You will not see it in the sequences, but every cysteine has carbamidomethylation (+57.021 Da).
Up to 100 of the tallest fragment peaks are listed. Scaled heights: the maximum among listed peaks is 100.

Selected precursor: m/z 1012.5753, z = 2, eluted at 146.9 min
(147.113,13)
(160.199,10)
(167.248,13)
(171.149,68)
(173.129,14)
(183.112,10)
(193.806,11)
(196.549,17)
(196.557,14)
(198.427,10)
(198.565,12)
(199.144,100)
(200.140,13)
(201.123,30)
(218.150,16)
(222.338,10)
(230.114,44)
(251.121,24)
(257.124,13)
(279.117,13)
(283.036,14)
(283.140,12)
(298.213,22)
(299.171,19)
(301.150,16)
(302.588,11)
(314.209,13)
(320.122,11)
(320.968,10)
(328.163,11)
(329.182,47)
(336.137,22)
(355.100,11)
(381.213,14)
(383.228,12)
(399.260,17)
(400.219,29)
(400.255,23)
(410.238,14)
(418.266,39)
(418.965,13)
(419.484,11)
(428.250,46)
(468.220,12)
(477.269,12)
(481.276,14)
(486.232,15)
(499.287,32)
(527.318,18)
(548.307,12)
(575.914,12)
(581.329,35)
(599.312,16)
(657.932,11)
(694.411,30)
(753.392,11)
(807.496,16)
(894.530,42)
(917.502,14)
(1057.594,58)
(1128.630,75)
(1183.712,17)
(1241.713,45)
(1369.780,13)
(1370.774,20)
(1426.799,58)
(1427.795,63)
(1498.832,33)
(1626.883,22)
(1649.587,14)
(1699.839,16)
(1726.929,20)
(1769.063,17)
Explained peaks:
147.113,y1+ +K
218.150,y2+ +A
418.266,y4+ +SI
581.329,y5+ +Y
694.411,y6+ +L
807.496,y7+ +L
894.530,y8+ +S
1057.594,y9+ +Y
1128.630,y10+ +A
1241.713,y11+ +I
1369.780,y12+ +Q
1426.799,y13+ +G
1726.929,y17+
199.144,b2+ +VV
298.213,b3+ +V
399.260,b4+ +T
527.318,b6+ +GA
200.140,y2-H2O+
201.123,y2-NH3+
314.209,y3-NH3+
400.255,y4-H2O+
171.149,a2+
230.114,int(TGA)
257.124,int(AGQ)
299.171,int(GQI)
301.150,int(TGAA)
328.163,int(AAGQ)
329.182,int(VTGA)
477.269,int(YSLL)
1370.774,y12+ isotope
1427.795,y13+ isotope
Candidates: {"VVVTGAAGQIAYSLLYSIAK": "firm"}
Modified residues: none; Molecular formula: C94H154N22O27; Calculated mass: 2023.1354 Da; Precursor error: +0.3 ppm; Intensity explained: 61%; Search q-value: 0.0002; Neutral mass: 2023.136 Da

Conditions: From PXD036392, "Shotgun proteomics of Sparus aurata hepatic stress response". The sample derives from Sparus aurata. Proteolysis was carried out with trypsin. Spectra were acquired on Q Exactive.